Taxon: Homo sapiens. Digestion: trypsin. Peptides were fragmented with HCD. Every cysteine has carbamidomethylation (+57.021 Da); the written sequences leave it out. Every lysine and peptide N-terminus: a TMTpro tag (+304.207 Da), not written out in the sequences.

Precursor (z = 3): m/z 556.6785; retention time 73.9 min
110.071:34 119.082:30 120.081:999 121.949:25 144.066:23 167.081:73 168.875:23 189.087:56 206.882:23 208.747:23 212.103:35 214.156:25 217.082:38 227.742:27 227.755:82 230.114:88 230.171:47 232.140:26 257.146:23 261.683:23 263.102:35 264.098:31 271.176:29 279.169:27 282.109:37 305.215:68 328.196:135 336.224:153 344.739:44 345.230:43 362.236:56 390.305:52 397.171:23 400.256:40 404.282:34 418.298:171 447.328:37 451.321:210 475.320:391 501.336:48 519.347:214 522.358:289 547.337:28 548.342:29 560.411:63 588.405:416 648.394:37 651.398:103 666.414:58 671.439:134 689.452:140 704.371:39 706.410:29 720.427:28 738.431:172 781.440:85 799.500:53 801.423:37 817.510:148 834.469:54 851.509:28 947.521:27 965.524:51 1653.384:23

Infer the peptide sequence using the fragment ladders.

The precursor m/z of 556.6785 at charge 3+ translates to a neutral mass of 1667.014 Da.

y series from the C-terminal end, starting value H2O + H+ (19.018):
y1 451.321: +432.303 = K(+304.21)
y2 522.358: +71.037 = A
y3 651.398: +129.040 = E
y4 738.431: +87.033 = S
y5 851.509: +113.078 = L/I
What is left from the last y ion to MH+: 816.51 = unidentified residues

We read the b series from the N-terminus, starting from a proton (1.007):
b1 362.236: +361.229 = G with the terminal +304.21
b2 475.320: +113.084 = L/I
b3 588.405: +113.085 = L/I
b4 689.452: +101.047 = T
b5 817.510: +128.058 = Q

Calculated mass 1667.011 Da; matched peptide GLLTQLSEAK. Caveat: nothing in these steps tells L from I.

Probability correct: 99%
Fragment assignments:
189.087: int. SE-CO
212.103: int. TQ-H2O
217.082: int. SE
230.114: int. TQ
261.683: y2(2+)
305.215: tag ion
362.236: b1
447.328: a2
451.321: y1
475.320: b2
522.358: y2
560.411: a3
588.405: b3
651.398: y3
671.439: b4-H2O
689.452: b4
720.427: y4-H2O
738.431: y4
799.500: b5-H2O
817.510: b5
851.509: y5